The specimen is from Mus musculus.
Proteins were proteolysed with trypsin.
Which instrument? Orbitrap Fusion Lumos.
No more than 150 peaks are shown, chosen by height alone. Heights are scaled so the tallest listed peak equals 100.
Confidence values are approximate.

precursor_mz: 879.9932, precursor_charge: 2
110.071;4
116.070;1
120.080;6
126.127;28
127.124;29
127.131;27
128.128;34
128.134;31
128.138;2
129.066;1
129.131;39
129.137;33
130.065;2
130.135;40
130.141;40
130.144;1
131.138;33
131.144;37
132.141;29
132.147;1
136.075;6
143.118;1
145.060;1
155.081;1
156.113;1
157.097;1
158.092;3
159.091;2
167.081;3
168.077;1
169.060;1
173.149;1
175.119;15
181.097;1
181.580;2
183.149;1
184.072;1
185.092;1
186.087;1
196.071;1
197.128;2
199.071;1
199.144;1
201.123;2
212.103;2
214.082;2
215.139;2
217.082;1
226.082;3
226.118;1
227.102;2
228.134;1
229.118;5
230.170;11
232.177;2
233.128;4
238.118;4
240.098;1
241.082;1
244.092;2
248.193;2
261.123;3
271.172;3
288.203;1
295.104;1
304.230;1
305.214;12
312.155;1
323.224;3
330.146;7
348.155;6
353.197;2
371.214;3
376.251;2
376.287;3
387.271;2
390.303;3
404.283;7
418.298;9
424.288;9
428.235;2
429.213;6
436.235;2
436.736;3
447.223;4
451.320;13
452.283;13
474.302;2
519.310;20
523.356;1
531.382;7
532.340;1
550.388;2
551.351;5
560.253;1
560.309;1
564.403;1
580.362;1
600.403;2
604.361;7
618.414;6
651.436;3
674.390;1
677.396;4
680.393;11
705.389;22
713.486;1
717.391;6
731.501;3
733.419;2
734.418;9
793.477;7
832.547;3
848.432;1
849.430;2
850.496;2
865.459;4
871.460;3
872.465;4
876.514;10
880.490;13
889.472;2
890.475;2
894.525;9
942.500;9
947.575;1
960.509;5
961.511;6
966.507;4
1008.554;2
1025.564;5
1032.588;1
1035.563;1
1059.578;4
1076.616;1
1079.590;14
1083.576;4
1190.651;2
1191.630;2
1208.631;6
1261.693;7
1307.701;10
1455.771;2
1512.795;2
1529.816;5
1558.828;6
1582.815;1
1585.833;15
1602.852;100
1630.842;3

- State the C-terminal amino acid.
  That is arginine (R).

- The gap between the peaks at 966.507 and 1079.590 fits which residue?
  A gap of 113.083 fits leucine or isoleucine (L/I), residue mass 113.084.

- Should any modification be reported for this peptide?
  Yes. Reportable: a TMTpro tag on the N-terminus.

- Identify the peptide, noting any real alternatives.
  #1 [+304.2071]-FVELTMPYSVIR: 99%

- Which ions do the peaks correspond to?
  y1 = 175.119 | y2 = 288.203 | y3 = 387.271 | y4 = 474.302 | y6 = 734.418 | y7 = 865.459 | y8 = 966.507 | y9 = 1079.590 | y10 = 1208.631 | y11 = 1307.701 | b1 = 452.283 | b2 = 551.351 | b3 = 680.393 | b4 = 793.477 | b5 = 894.525 | b6 = 1025.564 | y1-NH3 = 158.092 | y6-NH3 = 717.391 | y7-NH3 = 848.432 | b5-H2O = 876.514 | a1 = 424.288 | a2 = 523.356 | internal-TMP = 330.146 | internal-PYS = 348.155 | internal-PYSV = 447.223 | internal-PYSVI = 560.309 | imm F = 120.080 | imm Y = 136.075 | tag ion = 305.214 | tag reporter = 126.127 | tag reporter = 127.124 | tag reporter = 127.131 | tag reporter = 128.128 | tag reporter = 128.134 | tag reporter = 128.138 | tag reporter = 129.131 | tag reporter = 129.137 | tag reporter = 130.135 | tag reporter = 130.141 | tag reporter = 130.144 | tag reporter = 131.138 | tag reporter = 131.144 | tag reporter = 132.141 | tag reporter = 132.147 | y7-NH3 iso1 = 849.430

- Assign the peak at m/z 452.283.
  That's b1 at m/z 452.283, in other words the first residue (F), charge 1+.

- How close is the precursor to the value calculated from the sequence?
  The theoretical m/z is 879.9928, which gives an error of +0.4 ppm.

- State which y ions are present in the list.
  y1, y2, y3, y4, y6, y7, y8, y9, y10 and y11.